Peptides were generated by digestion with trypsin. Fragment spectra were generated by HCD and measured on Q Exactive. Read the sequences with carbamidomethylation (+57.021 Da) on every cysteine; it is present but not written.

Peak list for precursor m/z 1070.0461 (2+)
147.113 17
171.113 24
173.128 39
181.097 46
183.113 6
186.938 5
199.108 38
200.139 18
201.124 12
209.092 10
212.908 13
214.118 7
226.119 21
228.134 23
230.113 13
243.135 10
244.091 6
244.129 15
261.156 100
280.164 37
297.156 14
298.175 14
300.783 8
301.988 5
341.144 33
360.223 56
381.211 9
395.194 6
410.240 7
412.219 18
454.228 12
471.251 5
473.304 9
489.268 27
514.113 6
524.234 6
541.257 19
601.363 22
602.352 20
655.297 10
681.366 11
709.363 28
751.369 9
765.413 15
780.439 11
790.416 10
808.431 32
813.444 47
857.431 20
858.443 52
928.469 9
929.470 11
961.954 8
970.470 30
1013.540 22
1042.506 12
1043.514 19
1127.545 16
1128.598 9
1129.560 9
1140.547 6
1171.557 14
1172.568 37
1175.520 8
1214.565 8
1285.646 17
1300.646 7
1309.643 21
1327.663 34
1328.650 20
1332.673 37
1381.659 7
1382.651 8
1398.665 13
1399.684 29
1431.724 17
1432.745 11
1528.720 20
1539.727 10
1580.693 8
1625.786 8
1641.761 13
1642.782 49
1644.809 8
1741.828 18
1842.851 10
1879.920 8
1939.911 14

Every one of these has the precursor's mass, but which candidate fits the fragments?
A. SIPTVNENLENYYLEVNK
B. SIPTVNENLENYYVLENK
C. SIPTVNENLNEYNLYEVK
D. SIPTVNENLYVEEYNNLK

A

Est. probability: 90%
Marked peaks: y_1+ (147.113); y_2+ (261.156); y_3+ (360.223); y_4+ (489.268); y_5+ (602.352); y_6+ (765.413); y_7+ (928.469); y_8+ (1042.506); y_9+ (1171.557); y_11+ (1398.665); y_13+ (1641.761); b_2+ (201.124); b_3+ (298.175); y_2-NH3+ (244.129); y_4-H2O+ (471.251); y_11-NH3+ (1381.659); b_2-H2O+ (183.113); b_3-H2O+ (280.164); b_4-H2O+ (381.211); a_2+ (173.128); int PTVN (412.219); int PTVNE (541.257); y_11-NH3+ isotope (1382.651)